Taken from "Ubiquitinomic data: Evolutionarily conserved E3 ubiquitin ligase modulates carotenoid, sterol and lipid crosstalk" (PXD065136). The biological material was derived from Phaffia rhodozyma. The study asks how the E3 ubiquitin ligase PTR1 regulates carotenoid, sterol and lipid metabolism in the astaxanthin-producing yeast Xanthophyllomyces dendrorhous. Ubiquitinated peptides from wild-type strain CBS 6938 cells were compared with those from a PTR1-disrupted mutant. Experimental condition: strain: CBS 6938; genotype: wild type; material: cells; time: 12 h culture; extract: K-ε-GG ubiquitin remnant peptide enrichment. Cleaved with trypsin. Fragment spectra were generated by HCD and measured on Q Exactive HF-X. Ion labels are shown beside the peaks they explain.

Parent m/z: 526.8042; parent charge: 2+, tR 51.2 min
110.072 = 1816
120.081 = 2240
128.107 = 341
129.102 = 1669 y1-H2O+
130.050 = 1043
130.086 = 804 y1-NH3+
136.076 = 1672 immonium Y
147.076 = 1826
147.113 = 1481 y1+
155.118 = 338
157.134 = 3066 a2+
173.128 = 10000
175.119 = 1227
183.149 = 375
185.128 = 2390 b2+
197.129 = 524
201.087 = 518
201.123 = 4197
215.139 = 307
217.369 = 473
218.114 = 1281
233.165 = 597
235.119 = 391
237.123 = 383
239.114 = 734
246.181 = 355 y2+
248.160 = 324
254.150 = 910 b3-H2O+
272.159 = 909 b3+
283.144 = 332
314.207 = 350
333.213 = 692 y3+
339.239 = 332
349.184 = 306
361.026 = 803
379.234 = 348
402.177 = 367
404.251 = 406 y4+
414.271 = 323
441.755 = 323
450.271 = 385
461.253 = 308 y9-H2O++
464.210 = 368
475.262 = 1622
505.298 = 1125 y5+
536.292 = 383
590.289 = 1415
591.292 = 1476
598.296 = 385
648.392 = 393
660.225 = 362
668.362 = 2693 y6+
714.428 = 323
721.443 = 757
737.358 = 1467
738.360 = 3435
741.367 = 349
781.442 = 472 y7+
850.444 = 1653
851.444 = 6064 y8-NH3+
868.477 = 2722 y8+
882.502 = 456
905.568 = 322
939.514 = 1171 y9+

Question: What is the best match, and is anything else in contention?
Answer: LASLYTASVK, probability 99%